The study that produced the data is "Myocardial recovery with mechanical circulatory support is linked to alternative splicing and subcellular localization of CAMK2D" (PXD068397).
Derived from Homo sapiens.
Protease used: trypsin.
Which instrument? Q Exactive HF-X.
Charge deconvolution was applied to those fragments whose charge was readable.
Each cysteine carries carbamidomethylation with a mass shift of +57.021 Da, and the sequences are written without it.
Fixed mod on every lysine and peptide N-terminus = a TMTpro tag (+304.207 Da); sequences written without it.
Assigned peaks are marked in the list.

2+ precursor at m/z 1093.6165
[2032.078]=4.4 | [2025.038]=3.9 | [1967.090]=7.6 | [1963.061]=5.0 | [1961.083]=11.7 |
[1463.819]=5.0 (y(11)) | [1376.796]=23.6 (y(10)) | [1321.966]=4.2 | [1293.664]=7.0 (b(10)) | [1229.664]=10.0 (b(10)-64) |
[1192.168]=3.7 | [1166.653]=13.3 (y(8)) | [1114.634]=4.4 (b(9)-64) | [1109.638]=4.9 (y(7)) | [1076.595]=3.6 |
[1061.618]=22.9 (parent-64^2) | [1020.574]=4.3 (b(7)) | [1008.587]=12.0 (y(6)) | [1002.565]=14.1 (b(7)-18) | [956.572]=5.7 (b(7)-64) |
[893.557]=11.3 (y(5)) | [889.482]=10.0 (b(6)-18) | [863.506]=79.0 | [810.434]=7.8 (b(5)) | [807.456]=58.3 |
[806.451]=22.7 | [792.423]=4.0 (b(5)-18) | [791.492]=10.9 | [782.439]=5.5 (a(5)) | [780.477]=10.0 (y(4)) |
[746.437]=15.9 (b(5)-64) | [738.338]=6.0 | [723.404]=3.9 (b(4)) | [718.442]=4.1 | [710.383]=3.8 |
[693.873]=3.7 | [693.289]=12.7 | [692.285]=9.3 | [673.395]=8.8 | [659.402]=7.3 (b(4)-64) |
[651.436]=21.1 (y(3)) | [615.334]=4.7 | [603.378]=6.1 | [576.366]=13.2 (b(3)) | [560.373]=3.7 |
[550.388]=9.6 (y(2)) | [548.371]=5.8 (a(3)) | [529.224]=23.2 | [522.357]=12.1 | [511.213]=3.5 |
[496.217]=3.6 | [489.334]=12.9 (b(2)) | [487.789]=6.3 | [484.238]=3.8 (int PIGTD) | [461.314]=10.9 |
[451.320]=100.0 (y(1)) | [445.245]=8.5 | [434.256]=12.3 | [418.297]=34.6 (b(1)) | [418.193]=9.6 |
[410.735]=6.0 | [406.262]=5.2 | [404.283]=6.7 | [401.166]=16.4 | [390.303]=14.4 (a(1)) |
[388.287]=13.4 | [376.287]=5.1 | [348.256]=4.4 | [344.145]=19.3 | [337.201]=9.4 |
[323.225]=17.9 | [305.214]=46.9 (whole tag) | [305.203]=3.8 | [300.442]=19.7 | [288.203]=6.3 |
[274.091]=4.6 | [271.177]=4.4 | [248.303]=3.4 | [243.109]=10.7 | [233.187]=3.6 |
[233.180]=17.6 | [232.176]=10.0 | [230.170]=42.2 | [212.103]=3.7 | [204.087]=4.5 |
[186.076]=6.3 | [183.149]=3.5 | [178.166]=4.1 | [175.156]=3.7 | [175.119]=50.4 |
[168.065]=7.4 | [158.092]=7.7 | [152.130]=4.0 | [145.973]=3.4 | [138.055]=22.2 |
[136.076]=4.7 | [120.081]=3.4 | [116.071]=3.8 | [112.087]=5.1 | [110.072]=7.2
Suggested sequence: LASM[Oxidation]SPIGTDLETVK, probability 99%
Precursor error: +1.1 ppm; Explained intensity: 39%; Bonds covered: 13 of 14; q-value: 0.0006; Species: Homo sapiens; Order taken from the database: P6-I7